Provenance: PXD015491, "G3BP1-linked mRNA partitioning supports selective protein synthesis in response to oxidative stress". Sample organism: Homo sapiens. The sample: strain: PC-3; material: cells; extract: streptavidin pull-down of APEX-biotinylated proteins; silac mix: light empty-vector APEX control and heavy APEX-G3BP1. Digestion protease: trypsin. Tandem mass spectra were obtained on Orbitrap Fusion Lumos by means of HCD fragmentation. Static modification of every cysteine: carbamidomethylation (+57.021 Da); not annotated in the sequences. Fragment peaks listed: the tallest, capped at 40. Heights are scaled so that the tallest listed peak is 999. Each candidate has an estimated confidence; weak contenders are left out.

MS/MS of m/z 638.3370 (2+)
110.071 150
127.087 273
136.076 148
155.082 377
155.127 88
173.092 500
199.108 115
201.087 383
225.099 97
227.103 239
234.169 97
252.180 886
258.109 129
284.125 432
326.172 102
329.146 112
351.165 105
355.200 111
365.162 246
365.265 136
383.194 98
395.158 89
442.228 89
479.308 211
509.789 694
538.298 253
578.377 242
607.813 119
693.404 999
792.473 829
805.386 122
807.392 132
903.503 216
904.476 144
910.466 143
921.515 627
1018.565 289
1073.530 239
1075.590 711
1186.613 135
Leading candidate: AEGPEVDVNLPK(+8)
Certainty: secure
Mods: a heavy SILAC label on K12
Precursor mass error: -0.3 ppm
Share of listed intensity explained: 83%
Source protein: Neuroblast differentiation-associated protein AHNAK (AHNAK, Q09666)
Species: Homo sapiens
Neutral mass: 1274.659 Da
Residues whose order the peaks leave open: A1-E2
Annotated peaks: [(127.087, "int(GP-CO)"), (155.082, "int(GP)"), (155.127, "y1"), (173.092, "a2"), (199.108, "int(PE-CO)"), (201.087, "b2"), (227.103, "int(PE)"), (234.169, "y2-H2O"), (252.180, "y2"), (258.109, "b3"), (284.125, "int(EGP)"), (326.172, "int(PEV)"), (329.146, "int(DVN)"), (365.265, "y3"), (383.194, "int(GPEV)"), (442.228, "int(DVNL)"), (479.308, "y4"), (509.789, "y9^2"), (538.298, "y10^2"), (578.377, "y5"), (693.404, "y6"), (792.473, "y7"), (903.503, "y8-H2O"), (921.515, "y8"), (1018.565, "y9"), (1075.590, "y10"), (1186.613, "y11-H2O")]